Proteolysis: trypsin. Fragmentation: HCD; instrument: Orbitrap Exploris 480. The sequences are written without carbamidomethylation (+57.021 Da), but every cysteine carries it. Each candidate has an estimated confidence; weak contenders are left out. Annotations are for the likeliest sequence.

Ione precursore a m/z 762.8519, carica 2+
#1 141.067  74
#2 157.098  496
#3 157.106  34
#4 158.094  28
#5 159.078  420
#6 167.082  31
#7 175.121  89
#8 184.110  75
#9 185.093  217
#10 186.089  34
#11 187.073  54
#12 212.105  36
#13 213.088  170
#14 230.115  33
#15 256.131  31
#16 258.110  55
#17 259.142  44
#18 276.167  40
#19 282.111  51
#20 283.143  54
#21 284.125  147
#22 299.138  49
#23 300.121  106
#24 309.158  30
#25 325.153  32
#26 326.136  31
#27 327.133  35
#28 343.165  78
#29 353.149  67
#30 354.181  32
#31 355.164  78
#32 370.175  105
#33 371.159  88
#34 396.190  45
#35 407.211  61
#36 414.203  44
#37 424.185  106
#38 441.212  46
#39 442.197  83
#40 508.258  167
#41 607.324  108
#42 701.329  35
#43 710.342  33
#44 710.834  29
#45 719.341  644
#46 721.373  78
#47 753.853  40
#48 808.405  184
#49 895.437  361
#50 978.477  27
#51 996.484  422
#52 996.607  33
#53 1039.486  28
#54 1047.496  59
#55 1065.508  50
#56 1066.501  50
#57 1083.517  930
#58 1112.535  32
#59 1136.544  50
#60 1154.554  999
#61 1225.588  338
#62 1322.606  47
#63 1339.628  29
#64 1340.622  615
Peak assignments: 175.121 = y1 +R, 276.167 = y2 +T, 407.211 = y3 +M, 508.258 = y4 +T, 607.324 = y5 +V, 721.373 = y6 +N, 808.405 = y7 +S, 895.437 = y8 +S, 996.484 = y9 +T, 1083.517 = y10 +S, 1154.554 = y11 +A, 1225.588 = y12 +A, 1340.622 = y13 +N(deam), 719.341 = y14 2+ +P, 185.093 = b2 +SP, 300.121 = b3 +N(deam), 371.159 = b4 +A, 442.197 = b5 +A, 158.094 = y1-NH3, 259.142 = y2-NH3, 396.190 = y7-NH3 2+, 978.477 = y9-H2O, 1065.508 = y10-H2O, 1136.544 = y11-H2O, 1322.606 = y13-H2O, 710.342 = y14-H2O 2+, 710.834 = y14-NH3 2+, 167.082 = b2-H2O, 282.111 = b3-H2O, 353.149 = b4-H2O, 424.185 = b5-H2O, 157.098 = a2, 343.165 = a4, 414.203 = a5, 753.853 = precursor-H2O 2+, 141.067 = AS-H2O internal, 159.078 = AS internal, 187.073 = N(deam)A internal, 212.105 = AAS-H2O internal, 213.088 = PN(deam) internal, 230.115 = AAS internal, 258.110 = N(deam)AA internal, 284.125 = PN(deam)A internal, 355.164 = PN(deam)AA internal
Ranked matches:
* SPN(deam)AASTSSNVTMTR	confident
Mods: deamidation on N3 | Molecular formula: C59H101N19O26S | Theoretical neutral mass: 1523.6886 Da | Precursor error: +0.4 ppm | Share of listed intensity explained: 90% | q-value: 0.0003 | Neutral mass: 1523.689 Da